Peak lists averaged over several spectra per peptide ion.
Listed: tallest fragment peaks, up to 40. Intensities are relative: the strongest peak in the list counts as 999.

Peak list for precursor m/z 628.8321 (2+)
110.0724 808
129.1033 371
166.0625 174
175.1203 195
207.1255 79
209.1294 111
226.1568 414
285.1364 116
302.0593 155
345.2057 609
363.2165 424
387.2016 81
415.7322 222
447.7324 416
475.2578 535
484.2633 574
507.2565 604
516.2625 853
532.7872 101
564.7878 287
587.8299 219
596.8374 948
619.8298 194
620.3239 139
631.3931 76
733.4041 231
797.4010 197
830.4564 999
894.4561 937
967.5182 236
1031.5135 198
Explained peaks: {"y1": 175.1203, "y7": 797.4010, "y8": 894.4561, "y8²⁺": 447.7324, "y9": 1031.5135, "y9²⁺": 516.2625, "y10²⁺": 564.7878, "b2": 226.1568, "b3": 363.2165, "y7-CH4SO": 733.4041, "y8-CH4SO": 830.4564, "y8-CH4SO²⁺": 415.7322, "y9-CH4SO": 967.5182, "y9-CH4SO²⁺": 484.2633, "y9-H2O²⁺": 507.2565, "y10-CH4SO²⁺": 532.7872, "b2-NH3": 209.1294, "b3-H2O": 345.2057, "parent-CH4SO²⁺": 596.8374, "parent-H2O²⁺": 619.8298, "parent-NH3²⁺": 620.3239, "imm. H": 110.0724}
Candidate: KPHPGM[Oxidation]FLSAR
Probability correct: 99%
PTMs: oxidation on M6 | Elemental formula: C56H89N17O14S | Matched intensity: 84%

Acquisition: Organism: Escherichia coli. Fragmentation was done with HCD.